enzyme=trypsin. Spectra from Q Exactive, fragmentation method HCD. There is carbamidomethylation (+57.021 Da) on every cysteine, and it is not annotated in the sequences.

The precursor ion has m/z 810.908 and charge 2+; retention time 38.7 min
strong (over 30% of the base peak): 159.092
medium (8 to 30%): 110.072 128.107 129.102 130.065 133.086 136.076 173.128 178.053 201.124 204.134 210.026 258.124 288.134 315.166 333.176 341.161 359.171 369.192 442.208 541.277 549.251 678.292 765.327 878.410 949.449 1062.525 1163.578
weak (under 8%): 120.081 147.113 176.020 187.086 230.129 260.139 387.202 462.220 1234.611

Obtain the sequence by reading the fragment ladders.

A neutral mass of 1619.801 Da follows from the precursor at m/z 810.908 with charge 2+.

The y ladder begins at 19.018 (water plus a proton) and is read from the C-terminus:
y1 147.113: +128.095 = K
y2 204.134: +57.021 = G
y3 333.176: +129.042 = E
y4 462.220: +129.044 = E
y5 549.251: +87.031 = S
y6 678.292: +129.041 = E
y7 765.327: +87.035 = S
y8 878.410: +113.083 = L/I
y9 949.449: +71.039 = A
y10 1062.525: +113.076 = L/I
y11 1163.578: +101.053 = T
y12 1234.611: +71.033 = A
Last y ion to whole peptide (MH+): 386.20 = a stretch that the mass alone does not identify

The b ions, taken from the N-terminus, build up from a proton (1.007):
b2 201.124: +200.117 = maybe L/I + S, or T + V; order not shown
b3 387.202: +186.078 = W

From these steps alone: <gap 200.117>WATLALSESEEGK. Read L as L or I.

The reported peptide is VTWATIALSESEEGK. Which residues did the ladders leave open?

Gap 200.117 -> VT (200.116)
Peptide mass: 1619.804 Da (calculated).

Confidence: very high, 99%
Identified fragments: 129.102 y1-H2O, 147.113 y1, 159.092 W immonium, 173.128 a2, 201.124 b2, 204.134 y2, 230.129 internal WA-CO, 258.124 internal WA, 260.139 internal TW-CO, 288.134 internal TW, 315.166 y3-H2O, 333.176 y3, 341.161 internal TWA-H2O, 359.171 internal TWA, 369.192 b3-H2O, 387.202 b3, 462.220 y4, 541.277 b5-H2O, 549.251 y5, 678.292 y6, 765.327 y7, 878.410 y8, 949.449 y9, 1062.525 y10, 1163.578 y11, 1234.611 y12